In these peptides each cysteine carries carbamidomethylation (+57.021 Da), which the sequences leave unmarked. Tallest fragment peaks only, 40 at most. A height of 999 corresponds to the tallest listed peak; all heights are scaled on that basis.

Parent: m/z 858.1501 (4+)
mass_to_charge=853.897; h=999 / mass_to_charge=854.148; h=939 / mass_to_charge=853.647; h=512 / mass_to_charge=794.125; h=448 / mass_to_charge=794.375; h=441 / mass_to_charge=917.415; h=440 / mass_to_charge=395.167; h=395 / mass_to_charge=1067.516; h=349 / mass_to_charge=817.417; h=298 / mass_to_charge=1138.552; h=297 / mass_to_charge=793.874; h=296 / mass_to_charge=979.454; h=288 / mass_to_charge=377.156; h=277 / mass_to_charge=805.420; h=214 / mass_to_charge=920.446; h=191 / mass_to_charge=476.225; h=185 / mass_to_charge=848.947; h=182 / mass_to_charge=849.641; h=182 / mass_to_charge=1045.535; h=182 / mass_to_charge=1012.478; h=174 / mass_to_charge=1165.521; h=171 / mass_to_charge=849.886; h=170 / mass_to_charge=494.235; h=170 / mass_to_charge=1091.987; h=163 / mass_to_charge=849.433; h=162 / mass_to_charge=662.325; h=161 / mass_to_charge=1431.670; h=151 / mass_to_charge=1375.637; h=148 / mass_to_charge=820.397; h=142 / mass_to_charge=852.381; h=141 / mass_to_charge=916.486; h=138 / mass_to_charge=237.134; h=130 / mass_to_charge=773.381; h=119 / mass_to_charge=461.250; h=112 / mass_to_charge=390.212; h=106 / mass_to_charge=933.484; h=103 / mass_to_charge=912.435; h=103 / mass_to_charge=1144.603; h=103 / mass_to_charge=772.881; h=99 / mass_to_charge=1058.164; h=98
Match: EQHVSVPVSHFDEDKFESGHAFDGSSIAGWK (prob. 90%)
Formula: C153H217N41O50 | Calculated monoisotopic mass: 3428.5698 Da | Share of listed intensity explained: 78% | Protein's organism: Cupriavidus necator | Neutral mass: 3428.571 Da
Fragment annotation:
  390.212 y(3) +GWK
  461.250 y(4) +A
  805.420 y(8)
  920.446 y(9) +D
  1067.516 y(10) +F
  1138.552 y(11) +A
  912.435 y(17)++
  1091.987 y(20)++ +DED
  1165.521 y(21)++ +F
  1375.637 y(25)++
  917.415 y(25)+++
  979.454 y(27)+++ +SV
  1012.478 y(28)+++ +V
  1058.164 y(29)+++ +H
  793.874 y(29)++++
  395.167 b(3) +EQH
  494.235 b(4) +V
  377.156 b(3)-H2O
  476.225 b(4)-H2O
  662.325 b(6)-H2O
  853.647 p-H2O++++
  853.897 p-NH3++++
  237.134 internal HV
  794.125 y(29)++++ M+1
  794.375 y(29)++++ M+2
  854.148 p-NH3++++ M+1

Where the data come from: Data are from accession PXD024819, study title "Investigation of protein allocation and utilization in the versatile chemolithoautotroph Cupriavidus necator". Sample organism: Cupriavidus necator H16. The sample: strain: H16 (DSM 428); genome: GCA_000009285.2; material: whole cells; setting: chemostat steady state; medium: minimal medium, ammonium limitation (fructose carbon source); dilution rate: 0.20 per hour. Cleaved with trypsin. Data were collected with HCD fragmentation on Q Exactive HF.